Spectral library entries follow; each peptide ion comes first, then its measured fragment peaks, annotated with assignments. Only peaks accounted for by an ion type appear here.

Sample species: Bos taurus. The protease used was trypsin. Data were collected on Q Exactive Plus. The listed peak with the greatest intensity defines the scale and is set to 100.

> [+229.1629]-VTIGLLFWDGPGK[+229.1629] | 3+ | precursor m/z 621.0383
120.0807 = 100 immonium F
155.0811 = 2 internal-GP
159.0914 = 30 immonium W
230.1696 = 24 intact tag
265.6779 = 8 y_3++
301.2426 = 3 a_1
302.1135 = 2 internal-WD
306.1583 = 2 internal-FW-CO
329.2375 = 5 b_1
334.1532 = 2 internal-FW
376.2747 = 29 y_1
402.2907 = 2 a_2
430.2859 = 16 b_2
433.2977 = 12 y_2
530.3494 = 11 y_3
543.3702 = 5 b_3
587.3707 = 21 y_4
600.3908 = 22 b_4
684.3829 = 2 y_5-H2O
685.4780 = 7 a_5
702.3961 = 9 y_5
713.4747 = 25 b_5
798.5652 = 2 a_6
826.5589 = 18 b_6
888.4786 = 3 y_6
973.6266 = 6 b_7
Posterior probability: 99%